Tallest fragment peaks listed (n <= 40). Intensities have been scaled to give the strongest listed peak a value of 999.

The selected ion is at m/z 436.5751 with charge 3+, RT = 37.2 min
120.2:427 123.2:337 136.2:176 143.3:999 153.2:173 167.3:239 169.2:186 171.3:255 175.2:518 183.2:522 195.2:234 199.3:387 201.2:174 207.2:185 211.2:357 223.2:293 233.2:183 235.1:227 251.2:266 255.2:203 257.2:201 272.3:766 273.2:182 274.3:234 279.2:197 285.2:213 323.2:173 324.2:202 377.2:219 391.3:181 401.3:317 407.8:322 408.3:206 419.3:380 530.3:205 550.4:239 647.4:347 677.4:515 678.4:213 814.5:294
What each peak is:
| m/z | ion |
|---|---|
| 143.3 | a2 |
| 272.3 | y2 |
| 175.2 | y1 |
| 677.4 | y5 |
| 120.2 | imm. F |
| 407.8 | y6++ |
| 401.3 | y3 |
| 814.5 | y6 |
| 171.3 | b2 |
| 678.4 | y5 M+1 |
| 530.3 | y4 |
| 255.2 | y2-NH3 |
| 201.2 | y3++ |
| 153.2 | b2-H2O |
Match: GILPLHFEEPR 99%
Modifications: none
Intensity explained: 45%
Backbone bonds with an ion: 7 of 10
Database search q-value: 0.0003
Source protein: Pyruvate kinase (LOC552007, A0A7M7LRZ9)
Residues: 511-521
Species: Apis mellifera
Neutral mass: 1306.703 Da

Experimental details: Organism of origin: Apis mellifera. The sample: material: hemocytes; extract: cell-surface tryptic shaving peptides. The peptides result from digestion with trypsin. The peptide ions were fragmented by HCD; the mass spectrometer was Orbitrap Exploris 240. MS2 resolution: low (0.5 m/z tolerance).